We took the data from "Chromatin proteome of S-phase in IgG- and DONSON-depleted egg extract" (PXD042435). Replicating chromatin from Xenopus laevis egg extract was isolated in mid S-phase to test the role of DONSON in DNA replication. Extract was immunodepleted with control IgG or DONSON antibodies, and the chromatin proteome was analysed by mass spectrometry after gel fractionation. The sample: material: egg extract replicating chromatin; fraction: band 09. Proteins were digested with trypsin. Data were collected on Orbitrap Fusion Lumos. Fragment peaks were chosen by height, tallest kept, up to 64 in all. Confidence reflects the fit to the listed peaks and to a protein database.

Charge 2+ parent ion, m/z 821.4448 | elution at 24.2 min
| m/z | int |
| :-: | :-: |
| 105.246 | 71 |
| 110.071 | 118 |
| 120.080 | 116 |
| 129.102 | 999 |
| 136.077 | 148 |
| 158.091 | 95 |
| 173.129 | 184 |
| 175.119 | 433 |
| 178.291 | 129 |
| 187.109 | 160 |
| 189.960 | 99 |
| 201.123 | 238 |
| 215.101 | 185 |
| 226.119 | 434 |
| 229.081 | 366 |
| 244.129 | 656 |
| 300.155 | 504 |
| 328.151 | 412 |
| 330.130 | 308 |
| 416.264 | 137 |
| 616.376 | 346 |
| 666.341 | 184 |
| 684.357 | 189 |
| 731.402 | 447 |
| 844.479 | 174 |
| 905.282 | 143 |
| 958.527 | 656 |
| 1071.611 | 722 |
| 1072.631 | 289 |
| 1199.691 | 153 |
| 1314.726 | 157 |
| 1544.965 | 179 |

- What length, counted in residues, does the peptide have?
  It has 14 residues.

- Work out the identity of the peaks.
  {"y1": 175.119, "y3": 416.264, "y5": 616.376, "y6": 731.402, "y7": 844.479, "y8": 958.527, "y9": 1071.611, "y10": 1199.691, "y11": 1314.726, "b2": 229.081, "b3": 328.151, "b6": 684.357, "y1-NH3": 158.091, "b6-H2O": 666.341, "a3": 300.155, "int. SI-CO": 173.129, "int. DV-CO": 187.109, "int. SI": 201.123, "int. DV": 215.101, "int. DK": 244.129, "int. DVD": 330.130}

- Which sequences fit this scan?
  [Acetyl]-ADVDKLNIDSIIQR, probability 0.99

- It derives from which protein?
  Serine/threonine-protein phosphatase PP1-gamma catalytic subunit A (ppp1cc-a, P36874), residues 2 to 15; it is shared, with other genes numbering 1.